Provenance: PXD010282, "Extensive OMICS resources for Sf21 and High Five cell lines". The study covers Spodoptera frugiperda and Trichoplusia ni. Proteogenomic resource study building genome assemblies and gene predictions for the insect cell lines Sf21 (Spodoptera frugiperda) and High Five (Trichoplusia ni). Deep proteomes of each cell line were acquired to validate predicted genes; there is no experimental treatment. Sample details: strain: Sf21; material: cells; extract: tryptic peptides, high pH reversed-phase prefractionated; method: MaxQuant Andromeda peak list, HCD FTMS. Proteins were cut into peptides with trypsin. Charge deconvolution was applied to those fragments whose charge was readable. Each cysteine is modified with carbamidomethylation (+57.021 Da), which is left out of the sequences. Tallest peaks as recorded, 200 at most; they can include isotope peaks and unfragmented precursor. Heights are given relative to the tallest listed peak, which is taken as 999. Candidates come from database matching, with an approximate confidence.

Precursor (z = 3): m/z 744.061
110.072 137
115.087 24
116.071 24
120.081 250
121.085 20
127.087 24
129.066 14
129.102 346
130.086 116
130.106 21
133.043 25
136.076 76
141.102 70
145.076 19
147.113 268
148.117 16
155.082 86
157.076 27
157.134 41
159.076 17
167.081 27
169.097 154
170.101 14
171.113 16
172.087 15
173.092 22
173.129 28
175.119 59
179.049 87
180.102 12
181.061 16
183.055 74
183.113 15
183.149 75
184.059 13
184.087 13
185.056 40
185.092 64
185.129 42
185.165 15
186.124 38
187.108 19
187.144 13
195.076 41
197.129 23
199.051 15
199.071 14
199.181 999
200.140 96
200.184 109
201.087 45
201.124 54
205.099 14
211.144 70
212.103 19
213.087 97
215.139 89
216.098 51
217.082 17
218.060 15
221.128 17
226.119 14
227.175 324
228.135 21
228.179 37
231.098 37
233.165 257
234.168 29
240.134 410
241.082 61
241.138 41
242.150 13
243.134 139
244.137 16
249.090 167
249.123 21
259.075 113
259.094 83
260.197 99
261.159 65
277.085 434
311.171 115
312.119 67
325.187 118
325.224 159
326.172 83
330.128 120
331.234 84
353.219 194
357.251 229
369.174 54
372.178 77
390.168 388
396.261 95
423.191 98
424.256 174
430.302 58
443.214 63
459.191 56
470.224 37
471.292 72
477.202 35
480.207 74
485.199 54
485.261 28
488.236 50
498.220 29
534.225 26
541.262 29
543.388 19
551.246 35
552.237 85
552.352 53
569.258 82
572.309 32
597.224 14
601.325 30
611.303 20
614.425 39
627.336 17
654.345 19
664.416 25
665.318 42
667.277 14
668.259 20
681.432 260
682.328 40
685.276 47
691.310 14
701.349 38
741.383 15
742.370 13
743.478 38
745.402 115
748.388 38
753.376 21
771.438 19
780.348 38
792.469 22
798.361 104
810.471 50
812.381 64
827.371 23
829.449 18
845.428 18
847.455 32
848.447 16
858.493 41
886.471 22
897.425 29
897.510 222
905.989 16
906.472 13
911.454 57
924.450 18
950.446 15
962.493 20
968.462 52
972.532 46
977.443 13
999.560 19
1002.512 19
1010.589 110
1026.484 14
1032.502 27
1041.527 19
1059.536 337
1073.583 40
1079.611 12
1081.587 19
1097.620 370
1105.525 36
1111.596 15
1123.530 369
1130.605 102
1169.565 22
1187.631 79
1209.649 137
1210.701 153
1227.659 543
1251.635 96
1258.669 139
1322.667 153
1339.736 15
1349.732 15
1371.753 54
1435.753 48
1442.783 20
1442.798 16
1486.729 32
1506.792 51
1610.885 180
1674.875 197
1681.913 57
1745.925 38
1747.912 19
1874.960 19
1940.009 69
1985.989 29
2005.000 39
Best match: IIEEAPAAIAKPDVFIEM(ox)EK [99%]
Elemental formula: C101H164N22O32S; Calculated mass: 2229.1603 Da; Cleavages seen: 16 of 19; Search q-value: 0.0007; Observed mass: 2229.161 Da; Stretches of unproven order: P6-A7, M18-E19
Peak annotations: 147.11 is y(1); 423.19 is y(3); 552.24 is y(4); 665.32 is y(5); 812.38 is y(6); 911.45 is y(7); 1026.48 is y(8); 1123.53 is y(9); 1251.64 is y(10); 1322.67 is y(11); 1435.75 is y(12); 1506.79 is y(13); 1674.88 is y(15); 1745.93 is y(16); 1874.96 is y(17); 1002.51 is y(18)²⁺; 227.18 is b(2); 485.26 is b(4); 129.10 is y(1)-H2O; 130.09 is y(1)-NH3; 488.24 is y(4)-CH4SO; 534.23 is y(4)-H2O; 748.39 is y(6)-CH4SO; 847.46 is y(7)-CH4SO; 1059.54 is y(9)-CH4SO; 1105.53 is y(9)-H2O; 1187.63 is y(10)-CH4SO; 1258.67 is y(11)-CH4SO; 1371.75 is y(12)-CH4SO; 1442.78 is y(13)-CH4SO; 1610.89 is y(15)-CH4SO; 1681.91 is y(16)-CH4SO; 1940.01 is y(18)-CH4SO; 1985.99 is y(18)-H2O; 199.18 is a(2); 240.13 is int(APA); 311.17 is int(APAA); 312.12 is int(EEA-H2O); 330.13 is int(EEA); 353.22 is int(PAAI); 372.18 is int(IEE); 390.17 is int(IEM(ox)); 424.26 is int(PAAIA); 443.21 is int(IEEA); 552.35 is int(PAAIAK); 572.31 is int(PDVFI); 701.35 is int(PDVFIE); 120.08 is immonium F; 121.09 is immonium F iso1; 130.11 is y(1)-H2O iso1; 148.12 is y(1) iso1; 200.18 is a(2) iso1; 228.18 is b(2) iso1; 241.14 is int(APA) iso1